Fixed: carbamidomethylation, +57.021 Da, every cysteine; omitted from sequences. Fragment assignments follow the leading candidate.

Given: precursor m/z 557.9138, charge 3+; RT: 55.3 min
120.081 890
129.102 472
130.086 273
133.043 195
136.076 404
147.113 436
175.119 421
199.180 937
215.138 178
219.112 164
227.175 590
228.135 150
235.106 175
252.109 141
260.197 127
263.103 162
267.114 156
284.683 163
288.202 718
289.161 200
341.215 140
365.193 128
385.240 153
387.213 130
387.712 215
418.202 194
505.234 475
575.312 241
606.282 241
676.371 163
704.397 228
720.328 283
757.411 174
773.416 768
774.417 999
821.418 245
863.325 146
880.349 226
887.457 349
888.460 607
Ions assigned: y1 +R = 175.119, y3 +GG = 289.161, y4 +E = 418.202, y5 +S = 505.234, y6 +T = 606.282, y7 +N = 720.328, y8 +C = 880.349, b2 +FD = 263.103, y8-NH3 = 863.325, a2 = 235.106, imm(F) = 120.081, imm(C(cam)) = 133.043
Best candidate: FDESTIVCNTSEGGR
Match probability: 99%
Modifications: only the fixed ones
Chemical formula: C67H106N20O28S
Precursor error: -0.6 ppm
Matched intensity: 28%
From protein: Galectin-2 (Lgals2, Q9CQW5)
Protein positions: 50-64
Species: Mus musculus
Measured neutral mass: 1670.720 Da
Order not shown by the fragments: F1-D2, E3-V7

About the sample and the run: Origin (species): Mus musculus. Sample details: strain: C57BL/6; material: jejunum enterocytes. The peptides result from digestion with trypsin. Fragment ions were generated by HCD.